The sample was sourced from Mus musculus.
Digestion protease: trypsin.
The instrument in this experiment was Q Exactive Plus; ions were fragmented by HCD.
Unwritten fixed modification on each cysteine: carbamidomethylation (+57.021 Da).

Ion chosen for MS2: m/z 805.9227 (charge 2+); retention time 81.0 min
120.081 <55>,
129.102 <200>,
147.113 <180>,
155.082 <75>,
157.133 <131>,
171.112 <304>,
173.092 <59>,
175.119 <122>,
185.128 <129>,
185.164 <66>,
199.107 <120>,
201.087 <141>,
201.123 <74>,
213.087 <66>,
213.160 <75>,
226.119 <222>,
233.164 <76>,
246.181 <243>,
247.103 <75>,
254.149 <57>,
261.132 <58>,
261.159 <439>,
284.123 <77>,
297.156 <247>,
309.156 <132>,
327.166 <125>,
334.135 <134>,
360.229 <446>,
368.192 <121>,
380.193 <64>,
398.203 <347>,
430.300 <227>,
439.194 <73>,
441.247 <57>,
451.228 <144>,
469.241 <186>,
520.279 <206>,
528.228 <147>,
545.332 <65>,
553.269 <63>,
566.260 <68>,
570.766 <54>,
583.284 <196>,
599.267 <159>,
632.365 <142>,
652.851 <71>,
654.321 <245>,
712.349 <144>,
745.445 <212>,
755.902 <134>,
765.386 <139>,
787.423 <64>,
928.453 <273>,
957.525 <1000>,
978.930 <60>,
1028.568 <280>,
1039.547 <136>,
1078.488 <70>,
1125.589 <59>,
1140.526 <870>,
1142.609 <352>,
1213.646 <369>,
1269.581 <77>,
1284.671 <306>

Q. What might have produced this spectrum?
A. TPQAANAPDLSDAIVK
Reliability: confident, 99%

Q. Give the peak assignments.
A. y9 at 957.525; y12 at 1213.646; y11 at 1142.609; b4 at 398.203; y13 at 1284.671; a2 at 171.112; y10 at 1028.568; int. PQA at 297.156; b7 at 654.321; y2 at 246.181; y4 at 430.300; int. PQ at 226.119; y7 at 745.445; y1-18 at 129.102; b6 at 583.284; b5 at 469.241; y1 at 147.113; int. PDLSDA at 599.267; int. PDLSD at 528.228; b5-18 at 451.228; y6 at 632.365; b3-18 at 309.156; int. AI-28 at 157.133; int. AI at 185.128; b3 at 327.166; int. PQAA at 368.192; b2 at 199.107; int. APD at 284.123; int. IV at 213.160; int. LS at 201.123; b6-17 at 566.260; int. IV-28 at 185.164; int. PD at 213.087; y5 at 545.332; b4-18 at 380.193; int. PQAANA at 553.269; y11-17 at 1125.589; a5 at 441.247
Likely also present: IGTAEPDYGALYEGR, 2+, precursor 806.39. Ions: y1 at 175.119; y7 at 765.386; y8 at 928.453; y10 at 1140.526; y11 at 1269.581